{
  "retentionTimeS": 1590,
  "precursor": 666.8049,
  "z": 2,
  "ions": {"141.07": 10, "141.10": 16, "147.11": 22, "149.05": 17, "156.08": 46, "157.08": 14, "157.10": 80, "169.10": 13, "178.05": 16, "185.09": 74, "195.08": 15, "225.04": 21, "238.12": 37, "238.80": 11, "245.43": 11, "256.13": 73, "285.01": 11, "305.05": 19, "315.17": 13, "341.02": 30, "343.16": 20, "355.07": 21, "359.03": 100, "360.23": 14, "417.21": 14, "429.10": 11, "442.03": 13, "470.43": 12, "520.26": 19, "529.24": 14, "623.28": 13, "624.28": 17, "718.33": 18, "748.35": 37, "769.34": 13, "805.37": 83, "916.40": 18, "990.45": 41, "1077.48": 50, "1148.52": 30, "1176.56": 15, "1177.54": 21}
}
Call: SPASGQGPMC[+57.0215]NVK
Reliability: near certain, 99%
Elemental formula: C53H89N17O19S2
Precursor error: -0.7 ppm
Intensity explained: 57%
Bonds covered: 9 of 12
Protein match: A disintegrin and metalloproteinase with thrombospondin motifs 4 (ADAMTS4, O75173)
Position in protein: 185-197
Species: Homo sapiens
Assigned peaks: 141.10 internal-PA-CO | 147.11 y1 | 157.10 a2 | 169.10 internal-PA | 185.09 b2 | 238.12 b3-H2O | 256.13 b3 | 315.17 a4 | 343.16 b4 | 360.23 y3 | 520.26 y4 | 623.28 y12²⁺ | 748.35 y6 | 805.37 y7 | 916.40 y8-NH3 | 990.45 y9 | 1077.48 y10 | 1148.52 y11

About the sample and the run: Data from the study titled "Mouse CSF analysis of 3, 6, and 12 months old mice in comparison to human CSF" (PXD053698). The study covers Homo sapiens and Mus musculus. Sample conditions: clinical group: no history of neurological disease; material: cerebrospinal fluid. Enzymatic digestion was performed using trypsin. Tandem mass spectra were obtained on Q Exactive by means of HCD fragmentation.